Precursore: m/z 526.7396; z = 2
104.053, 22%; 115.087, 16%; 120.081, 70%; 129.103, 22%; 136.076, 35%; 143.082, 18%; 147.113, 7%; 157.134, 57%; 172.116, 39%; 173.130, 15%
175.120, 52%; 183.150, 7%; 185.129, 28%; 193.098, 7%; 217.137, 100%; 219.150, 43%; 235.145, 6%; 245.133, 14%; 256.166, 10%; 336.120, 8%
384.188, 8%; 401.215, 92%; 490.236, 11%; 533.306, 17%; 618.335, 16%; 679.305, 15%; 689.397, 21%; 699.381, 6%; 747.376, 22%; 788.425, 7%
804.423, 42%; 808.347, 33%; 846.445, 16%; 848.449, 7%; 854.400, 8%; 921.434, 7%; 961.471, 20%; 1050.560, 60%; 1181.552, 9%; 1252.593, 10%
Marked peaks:
ion	m/z
y1 +R	175.120
y3 +PE	401.215
y5 +YD	679.305
y6 +E	808.347
y7 +I	921.434
b2 +MI	245.133
y3-17	384.188
a2	217.137
imm. M	104.053
imm. Y	136.076
Top hit: MIEYDPER (confident, 99%)
Modifications: none
Molecular formula: C45H69N11O16S
Monoisotopic mass: 1051.4644 Da
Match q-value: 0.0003
Protein: H/ACA ribonucleoprotein complex subunit DKC1 (DKC1, O60832)
Order not fixed by the main ion series: Y4-D5, P6-E7

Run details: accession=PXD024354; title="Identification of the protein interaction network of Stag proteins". The sample was sourced from Homo sapiens. Recorded for this sample: strain: HCT116 RAD21-mAID-mClover OsTIR1; material: chromatin-bound protein immunoprecipitate. Proteins were digested with trypsin. The peptides were measured on Q Exactive. Peaks come from MaxQuant's processed lists, in which most multiply charged fragments are given as 1+.